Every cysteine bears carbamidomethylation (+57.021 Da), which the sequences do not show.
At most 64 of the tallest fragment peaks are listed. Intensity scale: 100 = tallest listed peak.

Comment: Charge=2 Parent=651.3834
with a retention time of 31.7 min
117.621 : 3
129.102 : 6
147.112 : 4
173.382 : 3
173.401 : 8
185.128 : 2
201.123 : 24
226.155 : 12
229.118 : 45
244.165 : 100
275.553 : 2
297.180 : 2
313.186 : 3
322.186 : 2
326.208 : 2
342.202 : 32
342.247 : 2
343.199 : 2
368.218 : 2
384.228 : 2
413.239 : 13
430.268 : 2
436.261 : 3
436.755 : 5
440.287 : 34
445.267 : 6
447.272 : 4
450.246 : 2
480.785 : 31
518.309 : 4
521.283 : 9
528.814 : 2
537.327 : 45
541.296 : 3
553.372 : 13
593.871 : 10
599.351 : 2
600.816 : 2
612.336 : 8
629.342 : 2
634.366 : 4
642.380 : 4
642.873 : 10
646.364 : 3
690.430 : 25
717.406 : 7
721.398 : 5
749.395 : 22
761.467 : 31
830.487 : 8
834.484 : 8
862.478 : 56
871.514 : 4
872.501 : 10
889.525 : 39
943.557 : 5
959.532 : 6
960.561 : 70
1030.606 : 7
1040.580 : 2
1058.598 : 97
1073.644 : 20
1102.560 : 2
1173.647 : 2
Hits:
1. DLLAQAHLPVPK [confident]
PTMs: none; Elemental formula: C60H100N16O16; Cleavages seen: 11 of 11; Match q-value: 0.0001; Source protein: Putative ABC transporter-binding protein (FEAC_27220, A0A0D8FQH5); Protein positions: 173-184
Peak assignments: 147.112 [y1] | 244.165 [y2] | 440.287 [y4] | 553.372 [y5] | 690.430 [y6] | 761.467 [y7] | 889.525 [y8] | 445.267 [y8 2+] | 960.561 [y9] | 480.785 [y9 2+] | 1073.644 [y10] | 537.327 [y10 2+] | 593.871 [y11 2+] | 229.118 [b2] | 342.202 [b3] | 413.239 [b4] | 541.296 [b5] | 612.336 [b6] | 749.395 [b7] | 862.478 [b8] | 959.532 [b9] | 1058.598 [b10] | 129.102 [y1-H2O] | 226.155 [y2-H2O] | 326.208 [y3-NH3] | 872.501 [y8-NH3] | 436.755 [y8-NH3 2+] | 528.814 [y10-NH3 2+] | 1040.580 [b10-H2O] | 201.123 [a2] | 721.398 [a7] | 834.484 [a8] | 1030.606 [a10] | 642.380 [precursor-H2O 2+] | 642.873 [precursor-NH3 2+] | 185.128 [LA internal] | 313.186 [LAQ internal] | 322.186 [AHL internal] | 447.272 [HLPV internal] | 450.246 [QAHL internal]

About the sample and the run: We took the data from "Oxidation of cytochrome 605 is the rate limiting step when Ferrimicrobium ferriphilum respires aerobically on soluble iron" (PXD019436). Taxonomy: Ferrimicrobium acidiphilum DSM 19497. Experimental condition: run type: fraction series; strain: DSM 19497; material: cells; fraction: basic reverse phase fraction 11. Enzyme: trypsin. Tandem mass spectra were obtained on Orbitrap Fusion by means of HCD fragmentation.